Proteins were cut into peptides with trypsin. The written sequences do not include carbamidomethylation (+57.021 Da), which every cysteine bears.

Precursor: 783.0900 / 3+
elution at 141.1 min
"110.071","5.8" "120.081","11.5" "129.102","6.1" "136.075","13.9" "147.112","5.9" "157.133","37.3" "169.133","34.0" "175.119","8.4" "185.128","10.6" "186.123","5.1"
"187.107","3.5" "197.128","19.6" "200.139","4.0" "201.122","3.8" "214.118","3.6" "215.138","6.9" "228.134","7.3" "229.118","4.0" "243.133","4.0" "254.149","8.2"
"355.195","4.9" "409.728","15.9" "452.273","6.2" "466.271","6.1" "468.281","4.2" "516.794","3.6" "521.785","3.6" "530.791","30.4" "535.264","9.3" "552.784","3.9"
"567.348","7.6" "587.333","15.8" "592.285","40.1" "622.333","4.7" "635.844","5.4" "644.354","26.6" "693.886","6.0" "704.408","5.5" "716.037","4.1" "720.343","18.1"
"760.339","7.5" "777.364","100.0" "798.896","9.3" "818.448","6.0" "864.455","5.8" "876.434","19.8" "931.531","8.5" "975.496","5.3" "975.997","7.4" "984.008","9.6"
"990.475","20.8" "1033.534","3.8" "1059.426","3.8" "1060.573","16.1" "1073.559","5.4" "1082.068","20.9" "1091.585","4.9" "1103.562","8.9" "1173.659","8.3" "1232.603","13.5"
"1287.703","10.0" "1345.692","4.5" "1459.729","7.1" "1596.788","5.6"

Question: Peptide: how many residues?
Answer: Residues: 23.

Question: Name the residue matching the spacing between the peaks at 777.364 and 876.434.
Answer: The peaks are 99.070 apart, matching valine (V) with residue mass 99.068.

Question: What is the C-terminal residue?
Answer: The residue is arginine (R).

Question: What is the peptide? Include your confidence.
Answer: AIPVGTLVHNIELNVGQGGTMAR
P(correct): 99%

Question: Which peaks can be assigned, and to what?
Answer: y1+ 175.119; y5+ 535.264; y6+ 592.285; y7+ 720.343; y8+ 777.364; y9+ 876.434; y10+ 990.475; y11+ 1103.562; y12+ 1232.603; y13+ 1345.692; y14+ 1459.729; y15+ 1596.788; y15++ 798.896; y19++ 984.008; y20++ 1033.534; y21++ 1082.068; b2+ 185.128; y8-NH3+ 760.339; y19-NH3++ 975.496; y21-NH3++ 1073.559; a2+ 157.133; int PV-CO 169.133; int NV-CO 186.123; int PV 197.128; int NI-CO 200.139; int NV 214.118; int TL 215.138; int NI 228.134; int IE 243.133; int PVG 254.149; int PVGT 355.195; int PVGTL 468.281; int PVGTLV 567.348; imm H 110.071; y19-NH3++ iso1 975.997

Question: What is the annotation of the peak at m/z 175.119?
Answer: The annotation at m/z 175.119 is y1+, which stands for the last residue (R), charge 1+.

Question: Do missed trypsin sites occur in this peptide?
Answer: No.

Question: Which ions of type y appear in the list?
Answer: y1, y5, y6, y7, y8, y9, y10, y11, y12, y13, y14, y15, y19, y20 and y21.

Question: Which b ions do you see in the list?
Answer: b2.